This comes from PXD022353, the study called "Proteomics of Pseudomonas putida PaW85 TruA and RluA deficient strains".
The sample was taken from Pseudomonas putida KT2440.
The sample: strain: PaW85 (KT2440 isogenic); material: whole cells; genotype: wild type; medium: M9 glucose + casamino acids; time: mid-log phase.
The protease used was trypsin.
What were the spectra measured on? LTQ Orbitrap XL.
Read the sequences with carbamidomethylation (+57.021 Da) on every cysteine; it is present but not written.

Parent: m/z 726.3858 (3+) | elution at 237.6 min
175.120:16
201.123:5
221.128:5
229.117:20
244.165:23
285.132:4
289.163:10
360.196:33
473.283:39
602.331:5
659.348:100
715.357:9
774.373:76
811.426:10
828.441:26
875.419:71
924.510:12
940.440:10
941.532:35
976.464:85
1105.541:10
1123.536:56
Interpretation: LDINTTGLLLFTTDGELANR
ID confidence: almost certain
Modified residues: none; Calculated monoisotopic mass: 2176.1376 Da; Bond coverage: 14 of 19; Precursor neutral mass: 2176.136 Da
Interpreted peaks:
175.120: y1
201.123: a2
229.117: b2
289.163: y2
360.196: y3
473.283: y4
602.331: y5
659.348: y6
715.357: b7
774.373: y7
811.426: b8-NH3
828.441: b8
875.419: y8
924.510: b9-NH3
941.532: b9
976.464: y9
1105.541: y10-H2O
1123.536: y10